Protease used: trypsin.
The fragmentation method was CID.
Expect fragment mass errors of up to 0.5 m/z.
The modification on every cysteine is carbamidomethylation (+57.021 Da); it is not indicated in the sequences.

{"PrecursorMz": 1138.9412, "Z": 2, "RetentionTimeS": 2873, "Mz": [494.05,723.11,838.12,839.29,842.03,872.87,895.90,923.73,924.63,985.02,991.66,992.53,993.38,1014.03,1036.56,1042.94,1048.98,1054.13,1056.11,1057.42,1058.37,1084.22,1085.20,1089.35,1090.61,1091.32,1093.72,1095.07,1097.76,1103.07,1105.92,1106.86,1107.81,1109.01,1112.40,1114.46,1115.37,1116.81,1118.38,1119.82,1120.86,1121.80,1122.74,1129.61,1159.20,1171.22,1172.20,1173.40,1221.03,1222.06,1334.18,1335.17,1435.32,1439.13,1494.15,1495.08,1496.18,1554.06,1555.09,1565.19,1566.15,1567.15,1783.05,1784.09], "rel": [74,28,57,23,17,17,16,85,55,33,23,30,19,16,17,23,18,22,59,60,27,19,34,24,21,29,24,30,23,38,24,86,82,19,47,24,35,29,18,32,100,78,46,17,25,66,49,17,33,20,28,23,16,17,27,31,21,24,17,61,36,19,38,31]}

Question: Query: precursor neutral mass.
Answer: 2275.868 Da, found by subtracting 1.00728 from the m/z and multiplying the difference by 2.

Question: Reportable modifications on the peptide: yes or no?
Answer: Yep: oxidation on M4.

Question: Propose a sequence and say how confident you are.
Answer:
#1 YGEM(ox)SQACYDAFDNDPYSK (confidence 0.99)

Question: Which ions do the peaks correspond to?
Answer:
494.05 y4
1171.22 y10
1565.19 y13
1057.42 y18^2
1056.11 y9
838.12 y7
1172.20 y10 M+1
1566.15 y13 M+1
985.02 y8
1221.03 b10
1495.08 y12 M+1
723.11 y6
1334.18 y11
1494.15 y12
1105.92 b9
839.29 y7 M+1
1335.17 y11 M+1
1222.06 b10 M+1
1439.13 b12
1129.61 p-H2O^2

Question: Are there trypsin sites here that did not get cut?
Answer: Zero missed sites.

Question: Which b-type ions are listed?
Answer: b9, b10 and b12.